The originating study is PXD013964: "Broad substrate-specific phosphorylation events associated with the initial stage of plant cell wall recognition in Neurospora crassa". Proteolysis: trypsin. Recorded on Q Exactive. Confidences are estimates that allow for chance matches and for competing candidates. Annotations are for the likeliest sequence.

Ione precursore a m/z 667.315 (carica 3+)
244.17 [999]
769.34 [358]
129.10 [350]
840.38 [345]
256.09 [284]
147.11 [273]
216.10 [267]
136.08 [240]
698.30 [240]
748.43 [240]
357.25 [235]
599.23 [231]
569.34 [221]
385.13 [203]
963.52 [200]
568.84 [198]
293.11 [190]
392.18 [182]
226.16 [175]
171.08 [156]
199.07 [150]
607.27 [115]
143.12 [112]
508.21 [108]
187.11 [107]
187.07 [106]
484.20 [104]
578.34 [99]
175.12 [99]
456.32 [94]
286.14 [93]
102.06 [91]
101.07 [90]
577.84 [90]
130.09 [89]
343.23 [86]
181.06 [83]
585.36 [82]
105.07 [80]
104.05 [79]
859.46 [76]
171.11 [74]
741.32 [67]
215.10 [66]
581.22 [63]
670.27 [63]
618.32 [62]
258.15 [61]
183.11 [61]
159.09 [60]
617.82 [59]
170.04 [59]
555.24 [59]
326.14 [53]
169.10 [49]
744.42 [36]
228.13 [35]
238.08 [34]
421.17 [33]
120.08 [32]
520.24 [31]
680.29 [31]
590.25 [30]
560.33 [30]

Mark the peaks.
147.11 y_1 | 244.17 y_2 | 357.25 y_3 | 456.32 y_4 | 585.36 y_5 | 748.43 y_6 | 963.52 y_8 | 129.10 y_1-18 | 130.09 y_1-17 | 226.16 y_2-18 | 859.46 y_7-17 | 199.07 b_2-98 | 256.09 b_3-98 | 385.13 b_4-98 | 484.20 b_5-98 | 599.23 b_6-98 | 698.30 b_7-98 | 769.34 b_8-98 | 840.38 b_9-98 | 143.12 internal VA-28 | 169.10 internal VS-18 | 171.11 internal VA | 187.07 internal EG | 187.11 internal VS | 215.10 internal VD | 216.10 internal SQ | 258.15 internal AVS | 286.14 internal GEV | 293.11 internal YE | 392.18 internal YEV | 421.17 internal QYE | 508.21 internal SQYE | 520.24 internal QYEV | 101.07 imm Q | 102.06 imm E | 136.08 imm Y

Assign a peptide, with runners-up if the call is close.
S[Phospho]EGEVDVAAVSQYEVLPK
Probability: 0.99

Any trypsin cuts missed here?
Missed cleavages: none.

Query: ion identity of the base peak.
Ion: y_2. m/z: 244.17. Corresponds to the last 2 residues (PK), charge 1+.